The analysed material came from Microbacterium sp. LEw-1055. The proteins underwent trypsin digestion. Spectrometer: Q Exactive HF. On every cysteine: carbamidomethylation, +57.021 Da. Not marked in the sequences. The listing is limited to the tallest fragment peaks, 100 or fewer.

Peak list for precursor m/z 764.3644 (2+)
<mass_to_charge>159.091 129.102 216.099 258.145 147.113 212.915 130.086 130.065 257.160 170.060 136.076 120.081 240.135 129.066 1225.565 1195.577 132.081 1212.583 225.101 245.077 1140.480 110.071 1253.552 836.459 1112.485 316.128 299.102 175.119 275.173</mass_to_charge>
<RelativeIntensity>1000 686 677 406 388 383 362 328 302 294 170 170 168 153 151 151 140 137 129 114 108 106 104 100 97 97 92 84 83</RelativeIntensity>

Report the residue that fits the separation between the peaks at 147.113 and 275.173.
The separation is 128.060, consistent with glutamine (Q) at residue mass 128.059.

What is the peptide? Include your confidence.
WENFDREYLQK [0.99]

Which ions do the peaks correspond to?
imm(W): 159.091
y1-H2O: 129.102
y2-NH3: 258.145
y1: 147.113
y1-NH3: 130.086
y2-H2O: 257.160
imm(Y): 136.076
imm(F): 120.081
a9: 1225.565
y9-NH3: 1195.577
y9: 1212.583
b8: 1140.480
b9: 1253.552
y6: 836.459
b2: 316.128
y2: 275.173

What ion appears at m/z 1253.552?
m/z 1253.552 is assigned as b9, that is, the first 9 residues (WENFDREYL), charge 1+.